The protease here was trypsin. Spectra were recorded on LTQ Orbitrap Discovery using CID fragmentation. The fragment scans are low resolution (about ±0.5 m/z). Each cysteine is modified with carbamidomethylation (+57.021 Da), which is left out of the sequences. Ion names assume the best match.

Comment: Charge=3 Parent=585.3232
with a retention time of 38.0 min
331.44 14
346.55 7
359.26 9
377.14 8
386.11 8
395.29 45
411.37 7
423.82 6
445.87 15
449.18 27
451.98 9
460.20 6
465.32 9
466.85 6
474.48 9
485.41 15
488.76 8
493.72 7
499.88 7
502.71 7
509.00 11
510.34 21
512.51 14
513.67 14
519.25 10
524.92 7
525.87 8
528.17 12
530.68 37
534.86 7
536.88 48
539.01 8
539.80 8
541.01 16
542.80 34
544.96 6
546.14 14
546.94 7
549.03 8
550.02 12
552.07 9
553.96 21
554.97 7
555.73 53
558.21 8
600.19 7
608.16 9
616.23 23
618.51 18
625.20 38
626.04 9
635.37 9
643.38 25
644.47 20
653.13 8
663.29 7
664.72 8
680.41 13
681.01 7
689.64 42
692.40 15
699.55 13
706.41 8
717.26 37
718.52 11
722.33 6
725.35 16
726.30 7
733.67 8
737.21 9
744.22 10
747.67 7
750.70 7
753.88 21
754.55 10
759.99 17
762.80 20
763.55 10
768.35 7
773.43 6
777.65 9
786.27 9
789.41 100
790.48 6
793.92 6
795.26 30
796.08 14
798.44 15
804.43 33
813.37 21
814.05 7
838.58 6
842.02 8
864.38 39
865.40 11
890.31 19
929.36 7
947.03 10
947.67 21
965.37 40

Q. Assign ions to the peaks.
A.
y5 449.18
y7 +KD 692.40
y8 +P 789.41
y8++ 395.29
y9 +T 890.31
y9++ 445.87
y10++ +F 519.25
y12++ +LV 625.20
y13++ +K 689.64
y14++ +F 762.80
y15++ +T 813.37
y15+++ 542.80
y16++ +G 842.02
b4 377.14
b7 +KLV 717.26
b8 +F 864.38
b9 +T 965.37
b14++ 725.35
b16++ +SA 804.43
y8 13C 790.48
b8 13C 865.40

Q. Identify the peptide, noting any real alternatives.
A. AGTFKLVFTPKDGSSAK
Estimated confidence: almost certain
Next best: none found

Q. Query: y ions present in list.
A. y5, y7, y8, y9, y10, y12, y13, y14, y15 and y16.

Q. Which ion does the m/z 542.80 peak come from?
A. mz=542.80; ion=y15+++; description=the last 15 residues (TFKLVFTPKDGSSAK), charge 3+